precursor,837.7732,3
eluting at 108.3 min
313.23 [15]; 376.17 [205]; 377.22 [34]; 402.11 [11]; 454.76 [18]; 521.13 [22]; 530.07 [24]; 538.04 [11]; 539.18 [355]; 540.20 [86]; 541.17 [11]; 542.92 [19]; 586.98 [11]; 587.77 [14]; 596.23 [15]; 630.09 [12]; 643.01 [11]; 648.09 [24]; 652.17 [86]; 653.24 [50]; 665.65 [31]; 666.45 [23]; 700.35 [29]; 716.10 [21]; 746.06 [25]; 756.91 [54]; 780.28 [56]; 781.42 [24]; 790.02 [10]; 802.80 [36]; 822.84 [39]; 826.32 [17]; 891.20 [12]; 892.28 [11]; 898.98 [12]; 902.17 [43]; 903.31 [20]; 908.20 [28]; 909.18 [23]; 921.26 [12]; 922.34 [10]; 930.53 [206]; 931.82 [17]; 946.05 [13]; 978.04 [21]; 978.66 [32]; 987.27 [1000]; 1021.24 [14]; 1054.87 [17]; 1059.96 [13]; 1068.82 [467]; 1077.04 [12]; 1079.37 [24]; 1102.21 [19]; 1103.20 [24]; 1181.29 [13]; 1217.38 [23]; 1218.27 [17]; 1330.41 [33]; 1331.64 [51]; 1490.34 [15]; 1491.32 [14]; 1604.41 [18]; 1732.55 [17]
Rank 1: [+229.1629]-EEVEGESLDLC[+57.0215]LQQLYK[+229.1629] (99%)
Modifications: a TMT 6/10/11-plex tag on the N-terminus, carbamidomethylation on C11 and a TMT 6/10/11-plex tag on K17
Chemical formula: C104[13C]8H181N23[15N]2O37S
Calculated monoisotopic mass: 2510.2980 Da
Explained intensity: 76%
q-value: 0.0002
Neutral mass: 2510.298 Da
Labelled peaks: y1 (376.17); y1 isotope (377.22); y2-H2O (521.13); y2 (539.18); y2 isotope (540.20); y3 (652.17); b10++ (665.65); b4 (716.10); y4 (780.28); y4 isotope (781.42); b6 (902.17); b6 isotope (903.31); y5 (908.20); b14++ (930.53); b15++ (987.27); b16++ (1068.82); b9 (1217.38); b9 isotope (1218.27); b10 (1330.41)

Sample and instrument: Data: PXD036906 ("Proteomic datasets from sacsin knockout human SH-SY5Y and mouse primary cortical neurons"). organism=Mus musculus. Proteins were cut into peptides with trypsin. The fragments were produced by CID. Fragment m/z values are accurate only to about 0.5.